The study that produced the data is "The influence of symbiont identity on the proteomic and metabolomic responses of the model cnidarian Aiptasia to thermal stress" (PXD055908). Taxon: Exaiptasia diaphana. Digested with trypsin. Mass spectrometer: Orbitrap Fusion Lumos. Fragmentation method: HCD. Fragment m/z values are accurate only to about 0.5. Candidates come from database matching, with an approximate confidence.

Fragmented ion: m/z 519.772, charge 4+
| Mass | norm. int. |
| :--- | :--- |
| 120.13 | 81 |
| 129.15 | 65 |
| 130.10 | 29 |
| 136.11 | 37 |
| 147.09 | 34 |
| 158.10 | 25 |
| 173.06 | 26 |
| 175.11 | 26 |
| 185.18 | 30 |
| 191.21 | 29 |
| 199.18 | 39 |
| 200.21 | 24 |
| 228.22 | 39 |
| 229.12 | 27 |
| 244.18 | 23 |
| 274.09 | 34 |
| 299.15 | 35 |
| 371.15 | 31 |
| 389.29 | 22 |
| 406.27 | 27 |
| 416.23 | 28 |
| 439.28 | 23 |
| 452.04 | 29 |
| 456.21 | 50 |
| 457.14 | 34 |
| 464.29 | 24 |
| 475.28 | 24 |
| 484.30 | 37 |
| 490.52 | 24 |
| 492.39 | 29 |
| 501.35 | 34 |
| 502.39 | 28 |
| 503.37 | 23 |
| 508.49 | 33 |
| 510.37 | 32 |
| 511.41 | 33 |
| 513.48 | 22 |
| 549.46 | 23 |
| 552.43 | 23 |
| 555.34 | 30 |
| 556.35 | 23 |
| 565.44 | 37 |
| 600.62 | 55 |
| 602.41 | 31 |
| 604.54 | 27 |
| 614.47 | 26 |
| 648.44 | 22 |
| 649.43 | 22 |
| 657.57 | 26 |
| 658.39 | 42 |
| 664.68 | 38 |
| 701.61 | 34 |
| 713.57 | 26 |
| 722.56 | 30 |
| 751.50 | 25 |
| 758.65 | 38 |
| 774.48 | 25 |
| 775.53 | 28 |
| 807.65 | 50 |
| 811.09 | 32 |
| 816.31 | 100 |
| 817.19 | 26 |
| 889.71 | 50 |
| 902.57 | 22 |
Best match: INAFDNSDALLKENDRLK (prob. 0.99)
Modifications: none | Matched intensity: 33% | Backbone bonds with an ion: 11 of 17 | Protein match: Uncharacterized protein (A0A913XQA7) | Protein positions: 1721-1738 | Species: Exaiptasia diaphana | Precursor neutral mass: 2075.059 Da | Residues the ladder does not order: I1-N2, S7-D8, A9-L10, E13-D15, R16-L17
Interpreted peaks: 120.13 = F immonium; 129.15 = y1-H2O; 147.09 = y1; 228.22 = b2; 299.15 = b3; 416.23 = y3; 439.28 = y11³⁺ or b8²⁺; 452.04 = y7²⁺; 508.49 = y8²⁺; 600.62 = y10²⁺; 701.61 = y12²⁺; 758.65 = y13²⁺; 774.48 = y6; 816.31 = y14²⁺; 889.71 = y15²⁺; 902.57 = y7